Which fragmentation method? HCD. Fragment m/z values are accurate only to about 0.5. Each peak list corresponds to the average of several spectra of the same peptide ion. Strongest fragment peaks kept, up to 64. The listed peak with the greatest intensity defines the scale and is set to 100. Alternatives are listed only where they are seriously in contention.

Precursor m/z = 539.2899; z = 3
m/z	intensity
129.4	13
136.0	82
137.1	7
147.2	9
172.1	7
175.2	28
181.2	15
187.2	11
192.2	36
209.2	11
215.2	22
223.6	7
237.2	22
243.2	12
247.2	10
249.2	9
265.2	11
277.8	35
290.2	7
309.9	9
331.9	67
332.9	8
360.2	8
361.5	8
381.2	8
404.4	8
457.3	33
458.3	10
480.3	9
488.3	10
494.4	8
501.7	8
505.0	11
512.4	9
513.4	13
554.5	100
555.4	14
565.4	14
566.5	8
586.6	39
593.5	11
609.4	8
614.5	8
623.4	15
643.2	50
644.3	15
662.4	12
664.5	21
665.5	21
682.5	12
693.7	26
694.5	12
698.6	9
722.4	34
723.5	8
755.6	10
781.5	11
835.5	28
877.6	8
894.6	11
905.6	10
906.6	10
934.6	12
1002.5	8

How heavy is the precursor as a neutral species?
The neutral mass is 1614.848 Da, from (m/z − 1.00728) × 3.

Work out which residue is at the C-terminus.
The residue is arginine (R).

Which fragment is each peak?
175.2 y1 +R | 360.2 y3 +QG | 457.3 y4 +P | 554.5 y5 +P | 277.8 y5 2+ | 682.5 y6 +Q | 781.5 y7 +V | 894.6 y8 +I | 243.2 b2 +LE | 623.4 b5 +DQH | 722.4 b6 +V | 835.5 b7 +I | 934.6 b8 +V | 665.5 y6-NH3 | 877.6 y8-NH3 | 215.2 a2 or y2-NH3 | 458.3 y4 M+1 | 555.4 y5 M+1 | 723.5 b6 M+1

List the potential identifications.
LEDQHVIVQPPQGR (prob. 0.99)

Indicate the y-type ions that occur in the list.
y1, y3, y4, y5, y6, y7 and y8.

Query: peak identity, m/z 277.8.
What appears at m/z 277.8 is y5 2+, namely the last 5 residues (PPQGR), charge 2+.

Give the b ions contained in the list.
b2, b5, b6, b7 and b8.